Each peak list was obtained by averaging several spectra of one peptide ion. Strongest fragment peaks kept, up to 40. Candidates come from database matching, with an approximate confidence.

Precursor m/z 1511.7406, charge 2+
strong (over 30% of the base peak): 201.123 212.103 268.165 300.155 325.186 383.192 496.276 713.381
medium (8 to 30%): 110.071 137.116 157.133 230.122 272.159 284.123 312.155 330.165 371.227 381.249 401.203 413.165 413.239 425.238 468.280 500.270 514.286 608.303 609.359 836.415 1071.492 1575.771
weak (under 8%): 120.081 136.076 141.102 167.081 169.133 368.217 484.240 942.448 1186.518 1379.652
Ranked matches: {"DIALTIPN(deam)LPADEVPVGK(deam)DENDN(deam)VEVSR": "doubtful, 20%", "DIALTIPN(deam)LPADEVPVGK(deam)DEN(deam)DNVEVSR": "doubtful, 15%", "DIALTIPNLPADEVPVGK(deam)DEN(deam)DN(deam)VEVSR": "doubtful, 15%"}
Positional isomers that this scan does not fully resolve.
Fragment ions (first sequence):
m/z 201.12: a_2
m/z 272.16: a_3
m/z 284.12: internal-PAD
m/z 300.16: b_3
m/z 401.20: internal-VGK(deam)D
m/z 413.17: internal-PADE
m/z 413.24: b_4
m/z 425.24: internal-EVPV
m/z 496.28: b_5-H2O
m/z 514.29: b_5
m/z 609.36: b_6-H2O

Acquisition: The biological material was derived from Escherichia coli. The experiment used HCD for fragmentation.